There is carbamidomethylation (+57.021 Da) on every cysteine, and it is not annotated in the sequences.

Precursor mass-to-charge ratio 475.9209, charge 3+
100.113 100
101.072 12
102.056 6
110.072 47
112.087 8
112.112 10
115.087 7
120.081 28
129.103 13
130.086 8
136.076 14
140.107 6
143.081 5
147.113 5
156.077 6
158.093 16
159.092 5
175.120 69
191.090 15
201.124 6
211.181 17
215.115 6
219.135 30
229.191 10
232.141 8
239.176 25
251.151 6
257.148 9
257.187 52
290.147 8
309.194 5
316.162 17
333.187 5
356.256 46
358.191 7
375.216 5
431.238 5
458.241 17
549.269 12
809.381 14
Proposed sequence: [+26.0157]-VLIHQPYSETGR
Match confidence: 85%
Alternatives: other (confidence 15%)
Mods: an acetaldehyde adduct on the N-terminus
Theoretical neutral mass: 1424.7412 Da
Precursor error: -0.2 ppm
Organism: Streptomyces rimosus
Neutral mass: 1424.741 Da
Residues whose order the peaks leave open: V1-L2, I3-Q5, P6-Y7, S8-E9
Peak identities: 175.12: y1, 110.07: imm H, 239.18: b2, 316.16: y3-NH3, 211.18: a2, 158.09: y1-NH3, 136.08: imm Y, 809.38: y7, 549.27: y5, 101.07: imm Q, 232.14: y2, 112.09: imm R-NH3, 215.12: y2-NH3, 102.06: imm E, 333.19: y3, 309.19: b5 2+

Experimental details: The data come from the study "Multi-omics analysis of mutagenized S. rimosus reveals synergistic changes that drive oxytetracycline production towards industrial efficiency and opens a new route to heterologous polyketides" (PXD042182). This sample is of Streptomyces rimosus subsp. rimosus origin. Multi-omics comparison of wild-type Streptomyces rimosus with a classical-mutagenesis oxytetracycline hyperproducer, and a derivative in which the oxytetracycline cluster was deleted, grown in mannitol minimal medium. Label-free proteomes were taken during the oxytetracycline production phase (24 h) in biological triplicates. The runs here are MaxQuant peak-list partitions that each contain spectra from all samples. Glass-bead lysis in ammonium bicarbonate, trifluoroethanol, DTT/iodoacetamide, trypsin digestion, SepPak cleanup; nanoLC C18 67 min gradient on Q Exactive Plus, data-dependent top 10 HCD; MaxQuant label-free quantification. Sample conditions: material: cells. Digested with trypsin. Peaks come from MaxQuant's processed lists, in which most multiply charged fragments are given as 1+.